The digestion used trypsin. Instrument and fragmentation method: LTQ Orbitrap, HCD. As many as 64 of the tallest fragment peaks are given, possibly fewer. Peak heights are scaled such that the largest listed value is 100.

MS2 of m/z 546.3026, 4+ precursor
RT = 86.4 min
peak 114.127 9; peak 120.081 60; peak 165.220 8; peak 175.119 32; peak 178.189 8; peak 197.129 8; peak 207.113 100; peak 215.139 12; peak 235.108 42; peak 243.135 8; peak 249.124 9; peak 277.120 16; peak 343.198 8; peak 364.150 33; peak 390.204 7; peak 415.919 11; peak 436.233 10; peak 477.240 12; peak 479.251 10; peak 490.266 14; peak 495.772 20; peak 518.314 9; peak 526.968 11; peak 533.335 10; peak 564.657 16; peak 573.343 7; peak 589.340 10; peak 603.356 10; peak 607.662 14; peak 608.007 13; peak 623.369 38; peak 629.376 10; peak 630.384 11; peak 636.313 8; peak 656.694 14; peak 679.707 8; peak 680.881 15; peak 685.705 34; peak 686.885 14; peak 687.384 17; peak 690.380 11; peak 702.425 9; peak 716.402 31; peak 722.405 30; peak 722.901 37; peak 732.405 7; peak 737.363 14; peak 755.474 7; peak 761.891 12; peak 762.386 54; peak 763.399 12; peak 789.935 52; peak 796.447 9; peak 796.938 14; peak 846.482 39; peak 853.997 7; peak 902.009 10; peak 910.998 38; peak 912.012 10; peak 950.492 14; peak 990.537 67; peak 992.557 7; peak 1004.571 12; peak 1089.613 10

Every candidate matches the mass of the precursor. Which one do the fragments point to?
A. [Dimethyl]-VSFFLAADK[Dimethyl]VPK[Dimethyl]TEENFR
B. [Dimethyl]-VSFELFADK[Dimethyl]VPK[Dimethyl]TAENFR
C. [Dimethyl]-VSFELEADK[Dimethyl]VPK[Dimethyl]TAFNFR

Option B. Matched b and y fragment ions: 7 for A, 20 for B and 11 for C.

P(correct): 90%
Assignments: 120.081 (immonium F) | 175.119 (y1) | 197.129 (b2-H2O) | 207.113 (int(SF-CO)) | 215.139 (b2) | 235.108 (int(SF)) | 243.135 (int(EL)) | 249.124 (int(FE-CO)) | 277.120 (int(FE)) | 343.198 (int(ADK[Dimethyl])) | 364.150 (int(SFE)) | 390.204 (int(FEL)) | 415.919 (y10^3) | 436.233 (y3) | 490.266 (int(FADK[Dimethyl])) | 495.772 (y8^2) | 526.968 (y13^3) | 564.657 (y14^3) | 607.662 (y15^3) | 623.369 (y10^2) | 636.313 (y5) | 656.694 (y16^3) | 680.881 (y11^2) | 685.705 (y17^3) | 716.402 (y12^2) | 737.363 (y6) | 789.935 (y13^2) | 846.482 (y14^2) | 902.009 (y15-H2O^2) | 910.998 (y15^2) | 990.537 (y8) | 1089.613 (y9)